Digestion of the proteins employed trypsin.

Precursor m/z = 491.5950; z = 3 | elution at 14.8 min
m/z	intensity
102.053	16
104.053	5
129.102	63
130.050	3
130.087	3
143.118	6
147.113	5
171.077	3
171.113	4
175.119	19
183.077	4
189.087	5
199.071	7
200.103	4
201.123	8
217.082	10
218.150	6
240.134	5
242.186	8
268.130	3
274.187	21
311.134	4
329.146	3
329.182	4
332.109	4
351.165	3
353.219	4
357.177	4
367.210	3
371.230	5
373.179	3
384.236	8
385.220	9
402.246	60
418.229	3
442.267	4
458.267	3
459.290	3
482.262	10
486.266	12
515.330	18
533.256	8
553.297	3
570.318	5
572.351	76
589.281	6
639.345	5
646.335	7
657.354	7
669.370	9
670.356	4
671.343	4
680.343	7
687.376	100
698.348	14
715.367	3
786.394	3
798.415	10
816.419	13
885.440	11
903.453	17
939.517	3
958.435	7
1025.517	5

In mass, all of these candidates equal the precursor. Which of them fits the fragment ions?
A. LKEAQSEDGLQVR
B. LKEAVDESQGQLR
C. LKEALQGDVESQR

Candidate A, LKEAQSEDGLQVR.

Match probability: 0.99
Interpreted peaks:
mz,ion
143.118,int GL-CO
171.113,int GL
175.119,y1
189.087,int SE-CO
199.071,int SE-H2O
200.103,int AQ
217.082,int SE
242.186,b2
274.187,y2
311.134,int EAQ-H2O
329.146,int EAQ
329.182,b6^2
332.109,int SED
353.219,b3-H2O
371.230,b3
384.236,y3-H2O
385.220,y3-NH3
402.246,y3
442.267,b4
515.330,y4
553.297,b5-NH3
570.318,b5
572.351,y5
639.345,b6-H2O
657.354,b6
669.370,y6-H2O
670.356,y6-NH3
671.343,y12-H2O^2
680.343,y12^2
687.376,y6
786.394,b7
798.415,y7-H2O
816.419,y7
885.440,y8-H2O
903.453,y8
958.435,b9